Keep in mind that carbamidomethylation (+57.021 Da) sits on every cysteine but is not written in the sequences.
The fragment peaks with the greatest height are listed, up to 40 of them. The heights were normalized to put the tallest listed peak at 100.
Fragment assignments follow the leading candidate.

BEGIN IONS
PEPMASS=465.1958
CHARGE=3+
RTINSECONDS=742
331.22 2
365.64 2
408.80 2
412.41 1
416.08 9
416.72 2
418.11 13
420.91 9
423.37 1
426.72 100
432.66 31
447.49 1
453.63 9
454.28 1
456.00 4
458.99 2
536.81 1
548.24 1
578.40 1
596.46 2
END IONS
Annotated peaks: y6^2 (408.80) | y3-17 (416.08) | b7-18^2 (331.22) | precursor-98^3 (432.66)
Candidates, best first:
1. ALHGAQTS[+79.9663]DEER [tentative]
2. ALHGAQT[+79.9663]SDEER [tentative]
The fragments leave the site open.
From protein: SRA stem-loop-interacting RNA-binding protein, mitochondrial (Slirp, Q9D8T7) | Taxon: Mus musculus | Observed mass: 1392.566 Da

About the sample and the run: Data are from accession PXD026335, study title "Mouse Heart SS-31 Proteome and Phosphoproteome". Species: Mus musculus. Sample conditions: material: heart; extract: phosphopeptide enrichment (Fe-IMAC); method: LTQ Orbitrap Velos, CID ion trap MS/MS. Digested with trypsin. Which fragmentation method? CID. Low-resolution MS/MS; allow 0.5 m/z on fragment masses.